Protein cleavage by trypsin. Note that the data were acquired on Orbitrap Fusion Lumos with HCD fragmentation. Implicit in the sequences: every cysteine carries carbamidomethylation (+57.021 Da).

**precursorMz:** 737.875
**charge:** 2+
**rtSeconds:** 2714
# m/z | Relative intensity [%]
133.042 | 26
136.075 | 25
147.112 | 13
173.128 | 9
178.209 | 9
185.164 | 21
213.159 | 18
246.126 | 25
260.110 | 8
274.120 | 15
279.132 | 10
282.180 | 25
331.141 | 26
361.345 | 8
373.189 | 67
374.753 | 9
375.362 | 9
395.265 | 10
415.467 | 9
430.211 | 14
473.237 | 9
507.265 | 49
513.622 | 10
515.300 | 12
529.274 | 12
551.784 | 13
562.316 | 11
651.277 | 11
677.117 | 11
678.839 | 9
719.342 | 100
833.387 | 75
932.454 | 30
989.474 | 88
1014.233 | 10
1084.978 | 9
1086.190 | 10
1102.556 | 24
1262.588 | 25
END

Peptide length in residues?
Residue count: 14.

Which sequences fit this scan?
{"VLCLGVNPDAGRFG": "99%"}

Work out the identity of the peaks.
133.042 = immonium C(cam), 185.164 = a2, 213.159 = b2, 246.126 = LC-CO internal, 274.120 = LC internal, 331.141 = CLG internal, 373.189 = b3, 430.211 = CLGV internal, 507.265 = y5, 551.784 = y11++, 719.342 = y7, 833.387 = y8, 932.454 = y9, 989.474 = y10, 1102.556 = y11, 1262.588 = y12